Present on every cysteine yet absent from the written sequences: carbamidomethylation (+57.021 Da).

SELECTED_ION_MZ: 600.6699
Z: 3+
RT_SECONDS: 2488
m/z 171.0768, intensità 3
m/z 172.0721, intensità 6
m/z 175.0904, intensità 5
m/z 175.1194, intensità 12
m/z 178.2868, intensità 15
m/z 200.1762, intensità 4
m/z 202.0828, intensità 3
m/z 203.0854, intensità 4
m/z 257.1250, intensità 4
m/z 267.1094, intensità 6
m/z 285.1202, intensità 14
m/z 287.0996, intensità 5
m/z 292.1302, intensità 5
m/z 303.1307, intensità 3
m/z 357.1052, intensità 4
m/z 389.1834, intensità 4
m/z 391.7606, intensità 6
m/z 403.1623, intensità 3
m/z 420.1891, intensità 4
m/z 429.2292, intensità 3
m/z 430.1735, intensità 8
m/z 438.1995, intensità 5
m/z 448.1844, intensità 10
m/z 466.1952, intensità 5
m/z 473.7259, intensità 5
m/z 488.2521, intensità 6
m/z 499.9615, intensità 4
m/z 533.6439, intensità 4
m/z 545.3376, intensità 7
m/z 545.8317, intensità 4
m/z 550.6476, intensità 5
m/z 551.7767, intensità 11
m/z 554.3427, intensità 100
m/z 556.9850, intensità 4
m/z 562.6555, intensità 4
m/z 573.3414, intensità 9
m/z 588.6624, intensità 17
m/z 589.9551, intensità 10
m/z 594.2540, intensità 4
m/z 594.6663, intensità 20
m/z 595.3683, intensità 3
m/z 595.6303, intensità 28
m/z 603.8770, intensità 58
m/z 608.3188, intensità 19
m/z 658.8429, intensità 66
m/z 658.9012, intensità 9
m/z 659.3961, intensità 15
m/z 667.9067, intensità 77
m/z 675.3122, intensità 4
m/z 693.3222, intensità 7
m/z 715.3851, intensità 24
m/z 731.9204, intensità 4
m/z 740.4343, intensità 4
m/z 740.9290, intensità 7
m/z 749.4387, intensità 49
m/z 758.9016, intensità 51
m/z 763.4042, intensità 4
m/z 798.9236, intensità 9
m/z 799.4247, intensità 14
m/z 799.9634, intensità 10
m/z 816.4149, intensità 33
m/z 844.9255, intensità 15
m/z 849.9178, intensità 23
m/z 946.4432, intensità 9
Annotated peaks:
- 175.1194: y1
- 391.7606: y6²⁺
- 554.3427: y9²⁺
- 603.8770: y10²⁺
- 667.9067: y11²⁺
- 749.4387: y12²⁺
- 799.9634: y13²⁺
- 533.6439: y13³⁺
- 562.6555: y14³⁺
- 202.0828: b3
- 303.1307: b4
- 466.1952: b5
- 594.2540: b6
- 693.3222: b7
- 545.3376: y9-H2O²⁺
- 545.8317: y9-NH3²⁺
- 595.3683: y10-NH3²⁺
- 658.9012: y11-H2O²⁺
- 659.3961: y11-NH3²⁺
- 740.4343: y12-H2O²⁺
- 740.9290: y12-NH3²⁺
- 285.1202: b4-H2O
- 448.1844: b5-H2O
- 675.3122: b7-H2O
- 438.1995: a5
- 594.6663: precursor-H2O³⁺
- 292.1302: int(YQ)
- 488.2521: int(YQVP)
Matches:
1. GGSTYQVPVEVRPVRR (confidence 90%)
Molecular formula: C78H130N26O23
Theoretical neutral mass: 1798.9802 Da
Cleavages seen: 8 of 15
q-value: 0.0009
Source protein: Small ribosomal subunit protein uS7 (rpsG, P66607)
Residues: 81-96
Observed mass: 1798.988 Da
Cleavage: one end was not made by the enzyme
Residues whose order the peaks leave open: P8-E10, V11-R15

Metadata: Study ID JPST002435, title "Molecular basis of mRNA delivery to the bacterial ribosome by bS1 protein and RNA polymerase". Organism(s): Escherichia coli. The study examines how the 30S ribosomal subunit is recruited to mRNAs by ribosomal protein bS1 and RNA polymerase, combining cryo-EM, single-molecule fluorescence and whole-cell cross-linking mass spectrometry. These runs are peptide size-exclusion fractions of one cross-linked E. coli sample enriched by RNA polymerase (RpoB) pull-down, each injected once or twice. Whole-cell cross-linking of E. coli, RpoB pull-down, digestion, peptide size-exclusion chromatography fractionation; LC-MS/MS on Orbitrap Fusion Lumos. Recorded for this sample: fraction: peptide SEC fraction 10. Proteins were cut into peptides with trypsin. Tandem mass spectra were obtained on Orbitrap Fusion Lumos by means of HCD fragmentation.